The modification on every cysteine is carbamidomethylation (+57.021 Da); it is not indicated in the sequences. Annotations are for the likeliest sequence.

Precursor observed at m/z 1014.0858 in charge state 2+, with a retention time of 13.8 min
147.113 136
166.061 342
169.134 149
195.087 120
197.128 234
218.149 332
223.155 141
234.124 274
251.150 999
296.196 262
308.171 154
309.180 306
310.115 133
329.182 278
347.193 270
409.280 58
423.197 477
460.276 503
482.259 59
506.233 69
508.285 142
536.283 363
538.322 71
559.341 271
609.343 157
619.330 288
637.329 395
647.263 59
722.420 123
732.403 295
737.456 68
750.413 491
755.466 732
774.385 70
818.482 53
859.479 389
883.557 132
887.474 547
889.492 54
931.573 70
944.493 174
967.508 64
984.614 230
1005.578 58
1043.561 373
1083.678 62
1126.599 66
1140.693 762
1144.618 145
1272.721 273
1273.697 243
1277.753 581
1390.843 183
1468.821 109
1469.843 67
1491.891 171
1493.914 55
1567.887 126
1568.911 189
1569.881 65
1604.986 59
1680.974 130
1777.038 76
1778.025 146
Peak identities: 251.150 is b2, 1140.693 is y11, 755.466 is y7, 1277.753 is y12, 887.474 is b8, 460.276 is y4, 750.413 is b7, 423.197 is b4, 637.329 is b6, 859.479 is a8, 1043.561 is b10, 536.283 is b5, 218.149 is y2, 732.403 is b7-H2O, 329.182 is y3-H2O, 559.341 is y5, 347.193 is y3, 296.196 is internal PVV, 197.128 is internal PV, 984.614 is y9, 1390.843 is y13, 944.493 is b9, 1491.891 is y14, 308.171 is b3, 169.134 is internal PV-CO, 1144.618 is b11, 508.285 is a5, 223.155 is a2, 147.113 is y1, 310.115 is internal HGD, 883.557 is y8, 1680.974 is b16, 1567.887 is b15, 722.420 is a7, 195.087 is internal HG, 1468.821 is b14, 1777.038 is y17, 538.322 is internal PVVLE, 737.456 is y7-H2O, 1126.599 is b11-H2O, 1083.678 is y10, 1604.986 is y15, 409.280 is internal PVVL, 1005.578 is parent-NH3²⁺
Matches:
1. IHGDLTLHGVTKPVVLEAK: 0.99
Explained intensity: 80%; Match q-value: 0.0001; Measured neutral mass: 2026.157 Da; Residues the ladder does not order: I1-H2, P13-V14

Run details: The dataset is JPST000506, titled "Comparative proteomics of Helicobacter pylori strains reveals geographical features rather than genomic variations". Sample details: organism: Helicobacter pylori. Protein digestion was performed with trypsin.